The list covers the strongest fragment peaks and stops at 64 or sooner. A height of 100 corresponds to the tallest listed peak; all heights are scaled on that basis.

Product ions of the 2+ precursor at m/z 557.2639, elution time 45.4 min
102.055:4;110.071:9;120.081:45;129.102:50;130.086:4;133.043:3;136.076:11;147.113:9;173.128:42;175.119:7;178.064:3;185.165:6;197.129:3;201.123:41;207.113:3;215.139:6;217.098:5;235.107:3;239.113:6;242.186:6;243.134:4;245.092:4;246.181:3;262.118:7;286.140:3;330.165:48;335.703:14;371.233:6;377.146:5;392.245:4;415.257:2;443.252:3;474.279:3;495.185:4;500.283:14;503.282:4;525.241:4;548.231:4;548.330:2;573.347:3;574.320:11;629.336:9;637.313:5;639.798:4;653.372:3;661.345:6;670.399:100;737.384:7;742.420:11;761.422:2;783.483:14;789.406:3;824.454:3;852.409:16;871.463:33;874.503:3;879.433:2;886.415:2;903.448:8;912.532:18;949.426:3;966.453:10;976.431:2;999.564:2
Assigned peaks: 147.11 y1 +K, 246.18 y2 +V, 503.28 y4 +QE, 574.32 y5 +A, 737.38 y6 +Y, 852.41 y7 +D, 966.45 y8 +N, 262.12 b2 +FN, 377.15 b3 +D, 129.10 y1-H2O, 130.09 y1-NH3, 949.43 y8-NH3, 245.09 b2-NH3, 102.06 imm E, 120.08 imm F, 136.08 imm Y
Possible identities:
- FNDYAQEVK - 0.99
Modifications: none; Chemical formula: C50H72N12O17; Precursor mass error: -0.5 ppm; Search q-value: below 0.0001; Protein: Threonine--tRNA ligase (thrS, A0A6N2RVF7); Taxon: Bacteroides intestinalis; Residues the ladder does not order: Q6-E7

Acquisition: Protein cleavage by trypsin. Fragmentation by HCD; spectra measured on Orbitrap Exploris 480.